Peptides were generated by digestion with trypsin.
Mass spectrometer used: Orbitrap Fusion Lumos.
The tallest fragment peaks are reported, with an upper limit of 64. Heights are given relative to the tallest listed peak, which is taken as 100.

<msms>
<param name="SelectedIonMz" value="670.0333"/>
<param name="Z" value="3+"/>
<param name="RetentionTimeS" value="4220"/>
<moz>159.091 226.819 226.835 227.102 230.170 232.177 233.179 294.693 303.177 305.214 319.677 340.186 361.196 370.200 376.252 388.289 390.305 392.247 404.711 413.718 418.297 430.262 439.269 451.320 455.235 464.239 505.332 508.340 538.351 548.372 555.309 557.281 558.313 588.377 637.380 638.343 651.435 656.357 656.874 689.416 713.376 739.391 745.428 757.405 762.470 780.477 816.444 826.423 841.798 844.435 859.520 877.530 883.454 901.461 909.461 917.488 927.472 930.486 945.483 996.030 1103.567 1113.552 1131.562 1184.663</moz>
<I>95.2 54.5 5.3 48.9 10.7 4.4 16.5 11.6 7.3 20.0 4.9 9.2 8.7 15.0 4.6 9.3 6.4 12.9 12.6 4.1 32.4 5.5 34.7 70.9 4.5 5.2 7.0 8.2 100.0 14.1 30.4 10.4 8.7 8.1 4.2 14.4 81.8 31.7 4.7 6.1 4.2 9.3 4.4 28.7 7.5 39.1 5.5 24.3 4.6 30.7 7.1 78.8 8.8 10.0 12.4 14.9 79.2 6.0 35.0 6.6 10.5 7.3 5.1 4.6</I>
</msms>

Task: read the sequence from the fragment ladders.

Precursor record: m/z 670.0333 | charge 3+ | neutral mass 2007.078 Da.

Take water plus a proton (19.018) as the start and read the y series from the C-terminus:
y1 451.320: +432.302 = K(+304.21)
y2 538.351: +87.031 = S
y3 651.435: +113.084 = L/I
y4 780.477: +129.042 = E
y5 877.530: +97.053 = P
Whole peptide (MH+) minus the last y ion: 1130.56 = residues not identified by this step

Start at 1.007 (a proton) and follow the b series from the N-terminus:
b1 392.247: +391.240 = S with the terminal +304.21
b2 555.309: +163.062 = Y
b3 656.357: +101.048 = T
b4 757.405: +101.048 = T
b5 844.435: +87.030 = S
b6 945.483: +101.048 = T
b7 1131.562: +186.079 = W

For the matched peptide, (+304.21)-SYTTSTWPELSK(+304.21), the calculated mass is 2007.081 Da. These steps cannot tell L from I.

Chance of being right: 0.99
Identified fragments: y1+ +K(+304.21) at 451.320 | y2+ +S at 538.351 | y3+ +L at 651.435 | y4+ +E at 780.477 | y5+ +P at 877.530 | y5++ at 439.269 | b1+ +(+304.21)-S at 392.247 | b2+ +Y at 555.309 | b3+ +T at 656.357 | b4+ +T at 757.405 | b5+ +S at 844.435 | b6+ +T at 945.483 | b7+ +W at 1131.562 | y4-H2O+ at 762.470 | y5-H2O+ at 859.520 | y5-H2O++ at 430.262 | b3-H2O+ at 638.343 | b4-H2O+ at 739.391 | b5-H2O+ at 826.423 | b6-H2O+ at 927.472 | b7-H2O+ at 1113.552 | a5+ at 816.444 | a6+ at 917.488 | a7+ at 1103.567 | int. PE at 227.102 | int. PEL at 340.186 | immonium W at 159.091 | whole tag at 305.214